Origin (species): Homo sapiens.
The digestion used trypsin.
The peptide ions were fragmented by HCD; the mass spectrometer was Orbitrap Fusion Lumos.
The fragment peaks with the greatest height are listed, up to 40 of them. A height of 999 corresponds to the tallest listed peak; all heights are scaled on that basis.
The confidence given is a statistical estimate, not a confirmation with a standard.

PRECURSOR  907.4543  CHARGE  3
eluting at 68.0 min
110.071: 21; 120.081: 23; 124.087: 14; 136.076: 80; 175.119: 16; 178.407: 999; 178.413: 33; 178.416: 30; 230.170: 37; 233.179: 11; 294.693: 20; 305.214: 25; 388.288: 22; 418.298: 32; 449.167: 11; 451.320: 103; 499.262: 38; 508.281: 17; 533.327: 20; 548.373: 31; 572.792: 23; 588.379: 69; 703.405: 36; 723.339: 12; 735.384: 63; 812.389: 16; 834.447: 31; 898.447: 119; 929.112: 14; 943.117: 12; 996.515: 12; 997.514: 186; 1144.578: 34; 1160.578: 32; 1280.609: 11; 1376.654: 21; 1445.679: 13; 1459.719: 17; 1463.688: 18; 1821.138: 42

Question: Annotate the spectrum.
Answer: 451.320 = y_1 +K(tmtpro), 588.379 = y_2 +H, 294.693 = y_2²⁺, 703.405 = y_3 +D, 834.447 = y_4 +M, 499.262 = y_5²⁺ +Y, 1144.578 = y_6 +F, 572.792 = y_6²⁺, 1459.719 = y_9 +DSL, 418.298 = b_1 +(tmtpro)-L, 533.327 = b_2 +D, 735.384 = b_4 +SD, 898.447 = b_5 +Y, 997.514 = b_6 +V, 1160.578 = b_7 +Y, 1376.654 = b_9 +TD, 1463.688 = b_10 +S, 1445.679 = b_10-H2O, 110.071 = imm(H), 120.081 = imm(F), 136.076 = imm(Y), 305.214 = intact tag

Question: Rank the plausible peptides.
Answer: (tmtpro)-LDSDYVYTDSLFYMDHK(tmtpro)
Probability: 0.99

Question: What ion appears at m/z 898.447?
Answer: m/z: 898.447 | Ion: b_5 | Description: the first 5 residues (LDSDY), charge 1+

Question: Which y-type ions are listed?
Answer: y1, y2, y3, y4, y5, y6 and y9.

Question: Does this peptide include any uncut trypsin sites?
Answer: Zero.